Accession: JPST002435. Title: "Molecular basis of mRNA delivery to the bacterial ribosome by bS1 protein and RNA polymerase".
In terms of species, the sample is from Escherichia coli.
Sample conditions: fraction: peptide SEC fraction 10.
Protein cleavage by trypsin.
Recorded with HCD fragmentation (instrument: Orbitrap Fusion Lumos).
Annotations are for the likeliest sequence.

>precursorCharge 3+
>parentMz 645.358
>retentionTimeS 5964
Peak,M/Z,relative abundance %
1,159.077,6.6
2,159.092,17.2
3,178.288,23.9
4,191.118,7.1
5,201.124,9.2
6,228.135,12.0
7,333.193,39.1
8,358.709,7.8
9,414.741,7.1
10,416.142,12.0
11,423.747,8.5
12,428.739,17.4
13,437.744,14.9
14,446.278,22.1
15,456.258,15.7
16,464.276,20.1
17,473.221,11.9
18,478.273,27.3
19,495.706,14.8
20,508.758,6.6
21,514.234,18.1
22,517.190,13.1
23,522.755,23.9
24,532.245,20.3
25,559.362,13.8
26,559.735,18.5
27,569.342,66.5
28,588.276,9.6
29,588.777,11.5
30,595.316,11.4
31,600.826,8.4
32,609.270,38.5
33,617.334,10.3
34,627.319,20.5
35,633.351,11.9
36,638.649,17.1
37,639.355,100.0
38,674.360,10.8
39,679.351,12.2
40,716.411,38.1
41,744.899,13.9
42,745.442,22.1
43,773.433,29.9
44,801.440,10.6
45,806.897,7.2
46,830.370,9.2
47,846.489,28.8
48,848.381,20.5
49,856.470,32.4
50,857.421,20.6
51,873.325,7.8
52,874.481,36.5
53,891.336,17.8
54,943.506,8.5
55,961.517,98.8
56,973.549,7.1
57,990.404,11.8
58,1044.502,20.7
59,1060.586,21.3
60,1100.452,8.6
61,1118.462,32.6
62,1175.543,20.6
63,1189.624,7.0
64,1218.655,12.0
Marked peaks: 333.193 [y2 +WK]; 446.278 [y3 +I]; 559.362 [y4 +L]; 745.442 [y5 +W]; 846.489 [y6 +T]; 423.747 [y6^2]; 961.517 [y7 +D]; 1060.586 [y8 +V]; 1218.655 [y10 +GT]; 456.258 [b4]; 569.342 [b5 +L]; 716.411 [b6 +F]; 358.709 [b6^2]; 773.433 [b7 +G]; 874.481 [b8 +T]; 437.744 [b8^2]; 973.549 [b9 +V]; 1189.624 [b11 +DT]; 595.316 [b11^2]; 744.899 [b13^2 +WL]; 801.440 [b14^2 +I]; 414.741 [y6-18^2]; 943.506 [y7-18]; 600.826 [y10-18^2]; 674.360 [y11-18^2]; 856.470 [b8-18]; 428.739 [b8-18^2]; 478.273 [b9-18^2]; 679.351 [b12-18^2]; 639.355 [parent-18^3]; 159.077 [int GT]; 201.124 [int TV]; 159.092 [immonium W]
Peptide candidates: {"RGELLFGTVDTWLIWK": "99%"}
Intensity explained: 61% | Bond coverage: 11 of 15 | Protein's organism: Escherichia coli | Measured neutral mass: 1933.052 Da | Residues the ladder does not order: R1-L4, W15-K16